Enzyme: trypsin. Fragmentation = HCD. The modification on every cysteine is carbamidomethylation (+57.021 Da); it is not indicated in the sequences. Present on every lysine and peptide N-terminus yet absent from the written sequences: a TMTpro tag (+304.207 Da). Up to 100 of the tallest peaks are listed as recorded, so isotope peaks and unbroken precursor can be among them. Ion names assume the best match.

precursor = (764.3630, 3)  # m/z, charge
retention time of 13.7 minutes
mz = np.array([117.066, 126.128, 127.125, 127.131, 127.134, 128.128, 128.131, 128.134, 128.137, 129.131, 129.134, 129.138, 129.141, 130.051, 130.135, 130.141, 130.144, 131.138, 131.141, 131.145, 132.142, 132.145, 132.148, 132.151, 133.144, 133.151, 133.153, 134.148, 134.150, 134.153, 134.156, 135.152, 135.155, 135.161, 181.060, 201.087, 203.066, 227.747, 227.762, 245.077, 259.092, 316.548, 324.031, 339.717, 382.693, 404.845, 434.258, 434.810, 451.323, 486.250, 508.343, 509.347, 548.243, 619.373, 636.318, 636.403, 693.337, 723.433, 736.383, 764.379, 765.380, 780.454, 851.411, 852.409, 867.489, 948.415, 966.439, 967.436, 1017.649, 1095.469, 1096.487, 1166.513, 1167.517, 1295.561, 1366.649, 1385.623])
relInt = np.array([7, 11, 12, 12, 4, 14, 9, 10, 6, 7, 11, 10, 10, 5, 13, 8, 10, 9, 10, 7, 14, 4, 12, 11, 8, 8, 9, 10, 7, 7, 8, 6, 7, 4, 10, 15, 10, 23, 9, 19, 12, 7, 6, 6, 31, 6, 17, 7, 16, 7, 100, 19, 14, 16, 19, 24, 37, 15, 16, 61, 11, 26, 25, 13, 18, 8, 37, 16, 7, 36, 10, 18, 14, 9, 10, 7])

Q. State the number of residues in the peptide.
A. Its length is 17 residues.

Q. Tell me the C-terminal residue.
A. K = lysine.

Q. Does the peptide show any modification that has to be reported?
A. Modifications to report: none.

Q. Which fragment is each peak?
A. 451.323 is y1 +K, 508.343 is y2 +G, 636.403 is y3 +Q, 723.433 is y4 +S, 780.454 is y5 +G, 867.489 is y6 +S, 434.258 is b1 +E, 636.318 is b3 +SD, 693.337 is b4 +G, 851.411 is b6 +AS, 966.439 is b7 +D, 1095.469 is b8 +E, 1166.513 is b9 +A, 1295.561 is b10 +E, 619.373 is y3-NH3, 948.415 is b7-H2O, 201.087 is internal EA, 203.066 is internal SD, 245.077 is internal DE, 259.092 is internal EE, 126.128 is reporter ion, 127.125 is reporter ion, 127.131 is reporter ion, 127.134 is reporter ion, 128.128 is reporter ion, 128.131 is reporter ion, 128.134 is reporter ion, 128.137 is reporter ion, 129.131 is reporter ion, 129.134 is reporter ion, 129.138 is reporter ion, 129.141 is reporter ion, 130.135 is reporter ion, 130.141 is reporter ion, 130.144 is reporter ion, 131.138 is reporter ion, 131.141 is reporter ion, 131.145 is reporter ion, 132.142 is reporter ion, 132.145 is reporter ion, 132.148 is reporter ion, 132.151 is reporter ion, 133.144 is reporter ion, 133.151 is reporter ion, 133.153 is reporter ion, 134.148 is reporter ion, 134.150 is reporter ion, 134.153 is reporter ion, 134.156 is reporter ion, 135.152 is reporter ion, 135.155 is reporter ion, 135.161 is reporter ion, 509.347 is y2 M+1, 852.409 is b6 M+1, 967.436 is b7 M+1, 1167.517 is b9 M+1

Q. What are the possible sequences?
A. ESDGASDEAEESGSQGK (firm, 99%)

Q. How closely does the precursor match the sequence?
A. Error -1.0 ppm vs. calculated m/z 764.3637.

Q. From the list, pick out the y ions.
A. y1, y2, y3, y4, y5 and y6.

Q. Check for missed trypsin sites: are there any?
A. There are none.